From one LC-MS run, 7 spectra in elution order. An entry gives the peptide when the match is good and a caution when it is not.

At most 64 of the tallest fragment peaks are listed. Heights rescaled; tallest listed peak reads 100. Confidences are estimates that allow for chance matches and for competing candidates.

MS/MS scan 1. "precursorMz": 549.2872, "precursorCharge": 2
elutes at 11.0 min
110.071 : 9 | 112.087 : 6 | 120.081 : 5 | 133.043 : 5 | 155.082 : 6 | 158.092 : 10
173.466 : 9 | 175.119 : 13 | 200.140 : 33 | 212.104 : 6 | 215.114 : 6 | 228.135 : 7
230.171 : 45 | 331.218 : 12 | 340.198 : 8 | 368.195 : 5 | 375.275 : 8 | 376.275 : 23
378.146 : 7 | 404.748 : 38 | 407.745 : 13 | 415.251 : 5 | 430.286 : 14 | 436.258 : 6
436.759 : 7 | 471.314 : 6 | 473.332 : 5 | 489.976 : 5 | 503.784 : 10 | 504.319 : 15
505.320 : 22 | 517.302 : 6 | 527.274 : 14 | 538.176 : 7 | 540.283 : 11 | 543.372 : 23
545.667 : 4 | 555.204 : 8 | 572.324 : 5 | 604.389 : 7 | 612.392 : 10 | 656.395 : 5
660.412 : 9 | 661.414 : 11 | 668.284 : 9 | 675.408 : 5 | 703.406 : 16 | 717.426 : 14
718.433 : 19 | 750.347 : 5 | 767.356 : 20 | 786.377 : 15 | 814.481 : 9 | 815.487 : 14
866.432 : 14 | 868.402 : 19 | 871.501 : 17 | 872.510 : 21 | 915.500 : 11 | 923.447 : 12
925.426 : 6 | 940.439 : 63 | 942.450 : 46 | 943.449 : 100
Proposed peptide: [TMT6plex]-TVLC[Carbamidomethyl]M[Dioxidation]GR, high, 90%
Formula: C41[13C]4H81N12[15N]O14S2; Calculated mass: 1096.5572 Da; From protein: Elongation factor Tu, chloroplastic (CHLRE_12g516200v5, A8JHX9)
Assignments: 112.087 -> Imm-R-NH3; 133.043 -> Imm-C(cam); 158.092 -> y1-NH3; 175.119 -> y1; 215.114 -> y2-NH3; 230.171 -> whole tag; 331.218 -> b1; 378.146 -> y3-NH3; 430.286 -> b2; 538.176 -> y4-NH3; 540.283 -> prec-H2O^2; 543.372 -> b3; 555.204 -> y4; 668.284 -> y5; 675.408 -> a4; 703.406 -> b4; 767.356 -> y6; 866.432 -> b5; 923.447 -> b6

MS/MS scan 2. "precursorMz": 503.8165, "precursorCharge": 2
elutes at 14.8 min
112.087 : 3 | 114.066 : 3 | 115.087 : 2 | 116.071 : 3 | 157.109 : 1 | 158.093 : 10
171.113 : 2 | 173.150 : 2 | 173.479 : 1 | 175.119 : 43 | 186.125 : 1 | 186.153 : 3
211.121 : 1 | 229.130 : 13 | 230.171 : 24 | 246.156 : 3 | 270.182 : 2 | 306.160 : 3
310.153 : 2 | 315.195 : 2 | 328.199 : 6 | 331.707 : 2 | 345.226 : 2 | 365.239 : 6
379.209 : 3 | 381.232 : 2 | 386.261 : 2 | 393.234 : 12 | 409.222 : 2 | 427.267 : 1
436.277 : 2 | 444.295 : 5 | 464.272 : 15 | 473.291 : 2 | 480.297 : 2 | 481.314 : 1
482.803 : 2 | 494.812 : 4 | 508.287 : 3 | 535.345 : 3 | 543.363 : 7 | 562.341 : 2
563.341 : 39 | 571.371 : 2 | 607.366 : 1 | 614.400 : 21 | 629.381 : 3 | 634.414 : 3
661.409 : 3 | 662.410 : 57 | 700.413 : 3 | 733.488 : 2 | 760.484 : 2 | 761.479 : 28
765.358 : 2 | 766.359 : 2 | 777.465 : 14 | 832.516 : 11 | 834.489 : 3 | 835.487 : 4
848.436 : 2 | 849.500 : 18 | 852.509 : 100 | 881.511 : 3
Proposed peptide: [TMT6plex]-YAVVVAR, very high, 99%
Formula: C44[13C]4H80N11[15N]O11; Calculated mass: 1005.6174 Da; From protein: 6,7-dimethyl-8-ribityllumazine synthase (CHLRE_02g088850v5, A8I8Z1)
Assignments: 112.087 -> Imm-R-NH3; 157.109 -> y1-H2O; 158.093 -> y1-NH3; 171.113 -> int(AV); 175.119 -> y1; 229.130 -> y2-NH3; 230.171 -> whole tag; 246.156 -> y2; 270.182 -> int(AVV); 328.199 -> y3-NH3; 345.226 -> y3; 365.239 -> a1; 393.234 -> b1; 427.267 -> y4-NH3; 436.277 -> a2; 444.295 -> y4; 464.272 -> b2; 494.812 -> prec-H2O^2; 535.345 -> a3; 543.363 -> y5; 563.341 -> b3; 614.400 -> y6; 634.414 -> a4; 662.410 -> b4; 733.488 -> a5; 761.479 -> b5; 832.516 -> b6

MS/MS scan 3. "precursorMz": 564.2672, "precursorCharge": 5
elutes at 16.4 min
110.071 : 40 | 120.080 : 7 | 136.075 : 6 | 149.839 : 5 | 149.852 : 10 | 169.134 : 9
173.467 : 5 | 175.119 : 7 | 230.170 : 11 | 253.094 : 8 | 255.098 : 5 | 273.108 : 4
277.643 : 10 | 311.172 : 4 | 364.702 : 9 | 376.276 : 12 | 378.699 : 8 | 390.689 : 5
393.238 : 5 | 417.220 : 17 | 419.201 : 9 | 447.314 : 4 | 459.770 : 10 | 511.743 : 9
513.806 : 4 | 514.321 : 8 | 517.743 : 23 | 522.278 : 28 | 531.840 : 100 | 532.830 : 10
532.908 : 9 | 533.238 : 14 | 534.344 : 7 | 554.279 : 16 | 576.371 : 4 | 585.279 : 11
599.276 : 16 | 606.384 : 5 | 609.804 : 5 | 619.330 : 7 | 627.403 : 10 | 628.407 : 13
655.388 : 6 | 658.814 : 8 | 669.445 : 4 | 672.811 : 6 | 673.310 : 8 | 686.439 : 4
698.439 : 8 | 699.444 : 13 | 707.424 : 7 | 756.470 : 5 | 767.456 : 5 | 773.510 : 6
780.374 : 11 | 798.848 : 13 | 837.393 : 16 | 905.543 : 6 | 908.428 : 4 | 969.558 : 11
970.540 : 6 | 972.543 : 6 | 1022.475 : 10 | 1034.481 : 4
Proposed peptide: [TMT6plex]-YEPHYDYFHDPVNAGPEHGGQR at M+3, very high, 99%
Formula: C124[13C]4H173N34[15N]O38; Calculated mass: 2813.2785 Da; From protein: procollagen-proline 4-dioxygenase (CHLRE_03g160200v5, A8J7D3)
Assignments: 110.071 -> Imm-H; 120.080 -> Imm-F; 136.075 -> Imm-Y; 175.119 -> y1; 230.170 -> whole tag; 253.094 -> int(HD); 277.643 -> y5^2; 311.172 -> int(PVN); 378.699 -> b4^2; 390.689 -> y7^2; 393.238 -> b1; 417.220 -> y4; 419.201 -> y8^2; 511.743 -> y10^2; 517.743 -> b6^2; 522.278 -> b2; 532.908 -> b10^3; 533.238 -> b10^3+i; 554.279 -> y5; 599.276 -> b7^2; 609.804 -> y12^2; 619.330 -> b3; 658.814 -> y13-NH3^2; 672.811 -> b8^2; 673.310 -> b8^2+i; 780.374 -> y7; 798.848 -> b10^2; 837.393 -> y8; 908.428 -> y9; 1022.475 -> y10; 1034.481 -> b6

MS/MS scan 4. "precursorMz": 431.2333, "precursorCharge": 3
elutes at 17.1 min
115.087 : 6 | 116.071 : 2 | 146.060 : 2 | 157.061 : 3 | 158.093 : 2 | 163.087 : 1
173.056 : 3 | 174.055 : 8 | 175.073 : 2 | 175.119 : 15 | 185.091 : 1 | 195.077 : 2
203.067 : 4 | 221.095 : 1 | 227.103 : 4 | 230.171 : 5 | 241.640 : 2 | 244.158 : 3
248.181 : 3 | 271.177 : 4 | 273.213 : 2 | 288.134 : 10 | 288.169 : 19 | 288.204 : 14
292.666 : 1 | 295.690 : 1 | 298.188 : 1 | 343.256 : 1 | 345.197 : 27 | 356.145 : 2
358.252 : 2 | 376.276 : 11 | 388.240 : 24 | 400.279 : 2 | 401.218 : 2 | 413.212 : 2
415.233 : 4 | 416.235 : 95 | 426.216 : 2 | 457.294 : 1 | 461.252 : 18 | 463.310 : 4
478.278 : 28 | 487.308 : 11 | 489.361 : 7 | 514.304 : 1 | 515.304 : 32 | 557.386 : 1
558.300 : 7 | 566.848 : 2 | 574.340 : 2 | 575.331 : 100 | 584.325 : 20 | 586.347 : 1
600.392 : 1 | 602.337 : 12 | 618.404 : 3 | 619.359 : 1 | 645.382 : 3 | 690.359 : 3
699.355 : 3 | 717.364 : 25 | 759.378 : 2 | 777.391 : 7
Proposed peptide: [TMT6plex]-DAVSDPW[Trp->Kynurenin]IR, high, 90%
Formula: C54[13C]4H91N14[15N]O18; Calculated mass: 1290.6771 Da; From protein: Calcium-transporting ATPase (CHLRE_02g145100v5, A0A2K3E3U6)
Assignments: 158.093 -> y1-NH3; 175.073 -> int(SD-CO); 175.119 -> y1; 203.067 -> int(SD); 230.171 -> whole tag; 271.177 -> y2-NH3; 288.134 -> int(PW[Trp->Kynurenin]); 288.169 -> y4^2; 288.204 -> y2; 345.197 -> b1; 388.240 -> a2; 401.218 -> int(PW[Trp->Kynurenin]I); 416.235 -> b2; 461.252 -> y3-NH3; 478.278 -> y3; 487.308 -> a3; 515.304 -> b3; 558.300 -> y4-NH3; 574.340 -> a4; 575.331 -> y4; 584.325 -> b4-H2O; 602.337 -> b4; 690.359 -> y5; 699.355 -> b5-H2O; 717.364 -> b5; 759.378 -> y6-H2O; 777.391 -> y6

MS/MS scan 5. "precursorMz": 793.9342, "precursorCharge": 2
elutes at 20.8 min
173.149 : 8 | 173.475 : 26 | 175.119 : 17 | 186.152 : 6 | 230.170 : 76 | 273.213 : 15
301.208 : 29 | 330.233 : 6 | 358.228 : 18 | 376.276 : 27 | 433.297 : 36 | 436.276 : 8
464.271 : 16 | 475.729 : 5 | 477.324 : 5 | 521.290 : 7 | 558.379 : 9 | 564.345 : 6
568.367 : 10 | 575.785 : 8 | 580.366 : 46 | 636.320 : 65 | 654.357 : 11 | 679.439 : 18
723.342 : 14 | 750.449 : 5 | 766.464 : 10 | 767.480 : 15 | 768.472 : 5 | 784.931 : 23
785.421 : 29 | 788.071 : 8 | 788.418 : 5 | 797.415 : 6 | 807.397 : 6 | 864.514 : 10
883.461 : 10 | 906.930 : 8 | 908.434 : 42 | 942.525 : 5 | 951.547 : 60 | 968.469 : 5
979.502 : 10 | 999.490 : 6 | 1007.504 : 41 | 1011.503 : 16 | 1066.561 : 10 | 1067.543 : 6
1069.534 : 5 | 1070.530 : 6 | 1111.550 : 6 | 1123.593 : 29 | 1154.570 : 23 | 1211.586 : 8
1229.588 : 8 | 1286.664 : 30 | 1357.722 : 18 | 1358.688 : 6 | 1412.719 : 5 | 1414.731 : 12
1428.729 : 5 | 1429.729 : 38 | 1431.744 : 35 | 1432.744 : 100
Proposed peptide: [TMT6plex]-AYGDSANVFGK[TMT6plex], very high, 99%
Formula: C66[13C]8H113N15[15N]2O21; Calculated mass: 1585.8506 Da; From protein: Oxygen-evolving enhancer protein 2, chloroplastic (PSBP, P11471)
Assignments: 230.170 -> whole tag; 273.213 -> a1; 301.208 -> b1; 376.276 -> y1; 433.297 -> y2; 436.276 -> a2; 464.271 -> b2; 521.290 -> b3; 580.366 -> y3; 636.320 -> b4; 679.439 -> y4; 784.931 -> prec-H2O^2; 785.421 -> prec-NH3^2; 864.514 -> y6; 908.434 -> b7; 951.547 -> y7; 979.502 -> a8; 1007.504 -> b8; 1123.593 -> y9; 1154.570 -> b9; 1211.586 -> b10; 1286.664 -> y10

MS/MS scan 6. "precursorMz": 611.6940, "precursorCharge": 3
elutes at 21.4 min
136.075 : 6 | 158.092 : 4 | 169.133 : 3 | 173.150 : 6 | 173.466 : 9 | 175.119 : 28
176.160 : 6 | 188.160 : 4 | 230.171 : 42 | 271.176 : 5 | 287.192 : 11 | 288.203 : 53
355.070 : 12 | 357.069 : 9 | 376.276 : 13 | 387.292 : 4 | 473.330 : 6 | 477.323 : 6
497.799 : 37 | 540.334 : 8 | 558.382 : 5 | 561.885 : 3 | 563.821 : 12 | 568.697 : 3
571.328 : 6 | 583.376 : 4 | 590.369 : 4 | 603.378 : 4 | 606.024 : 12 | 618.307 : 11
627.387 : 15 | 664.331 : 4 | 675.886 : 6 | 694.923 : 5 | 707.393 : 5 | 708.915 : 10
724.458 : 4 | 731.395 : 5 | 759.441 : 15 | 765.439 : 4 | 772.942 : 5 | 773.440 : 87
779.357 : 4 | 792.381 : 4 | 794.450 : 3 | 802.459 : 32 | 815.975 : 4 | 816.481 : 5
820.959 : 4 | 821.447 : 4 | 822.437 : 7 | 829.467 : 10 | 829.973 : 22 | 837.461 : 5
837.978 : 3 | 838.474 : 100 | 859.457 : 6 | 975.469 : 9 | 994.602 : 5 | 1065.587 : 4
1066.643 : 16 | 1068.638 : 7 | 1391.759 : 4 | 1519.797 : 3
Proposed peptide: [TMT6plex]-GPVGAIDK[TMT6plex]YE[Carbamidomethyl]IR, low, 50%; alternatively [TMT6plex]-GPVGAID[Carbamidomethyl]K[TMT6plex]YEIR, very low, 15%
Assignments for the leading candidate: 136.075 -> Imm-Y; 158.092 -> y1-NH3; 175.119 -> y1; 230.171 -> whole tag; 271.176 -> y2-NH3; 287.192 -> b1; 288.203 -> y2; 497.799 -> y5^2; 540.334 -> b4; 590.369 -> b8-NH3^2; 606.024 -> prec-NH3^3; 675.886 -> y9^2; 707.393 -> int(K[TMT6plex]YE[Carbamidomethyl]); 724.458 -> b6; 765.439 -> y11-NH3^2; 773.440 -> b10^2; 829.973 -> b11^2; 994.602 -> y5

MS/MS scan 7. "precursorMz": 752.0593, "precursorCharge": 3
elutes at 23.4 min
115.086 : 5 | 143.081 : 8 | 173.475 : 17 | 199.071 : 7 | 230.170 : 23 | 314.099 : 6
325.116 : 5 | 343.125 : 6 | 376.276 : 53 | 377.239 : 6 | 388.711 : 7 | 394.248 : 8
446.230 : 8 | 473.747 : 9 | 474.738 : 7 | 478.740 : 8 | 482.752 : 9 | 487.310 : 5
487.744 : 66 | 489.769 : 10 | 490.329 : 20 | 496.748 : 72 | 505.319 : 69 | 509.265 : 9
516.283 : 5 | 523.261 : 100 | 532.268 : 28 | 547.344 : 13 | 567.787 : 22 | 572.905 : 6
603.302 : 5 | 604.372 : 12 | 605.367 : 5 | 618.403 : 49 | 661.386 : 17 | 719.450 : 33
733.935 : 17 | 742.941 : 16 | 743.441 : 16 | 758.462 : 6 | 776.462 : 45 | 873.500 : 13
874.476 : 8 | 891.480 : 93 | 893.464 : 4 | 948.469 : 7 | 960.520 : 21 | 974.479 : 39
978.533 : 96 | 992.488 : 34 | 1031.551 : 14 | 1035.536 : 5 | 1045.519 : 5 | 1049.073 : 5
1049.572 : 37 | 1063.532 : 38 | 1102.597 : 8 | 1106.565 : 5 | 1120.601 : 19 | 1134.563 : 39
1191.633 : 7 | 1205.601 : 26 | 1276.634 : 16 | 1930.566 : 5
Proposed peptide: [TMT6plex]-FLGGGDDTAAAASN[Deamidated]GTLEK[TMT6plex], very high, 98%
Formula: C91[13C]8H158N22[15N]2O35; Calculated mass: 2253.1531 Da; From protein: Uncharacterized protein (CHLRE_12g550400v5, A8IYH1)
Assignments: 115.086 -> int(AA-CO); 143.081 -> int(AA); 230.170 -> whole tag; 376.276 -> y1; 377.239 -> b1; 487.310 -> y2-H2O; 489.769 -> y7^2; 505.319 -> y2; 516.283 -> y8-H2O^2; 547.344 -> b3; 604.372 -> b4; 618.403 -> y3; 661.386 -> b5; 719.450 -> y4; 758.462 -> y5-H2O; 874.476 -> y6-NH3; 960.520 -> y7-H2O; 974.479 -> b8-H2O; 978.533 -> y7; 992.488 -> b8; 1031.551 -> y8-H2O; 1035.536 -> a9; 1045.519 -> b9-H2O; 1049.572 -> y8; 1063.532 -> b9; 1102.597 -> y9-H2O; 1106.565 -> a10; 1120.601 -> y9; 1134.563 -> b10; 1191.633 -> y10; 1205.601 -> b11; 1276.634 -> b12

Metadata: This sample is of Chlamydomonas reinhardtii origin. Recorded for this sample: material: extracellular vesicles from culture medium. The sample was digested using trypsin. Fragmentation by HCD; spectra measured on Orbitrap Fusion.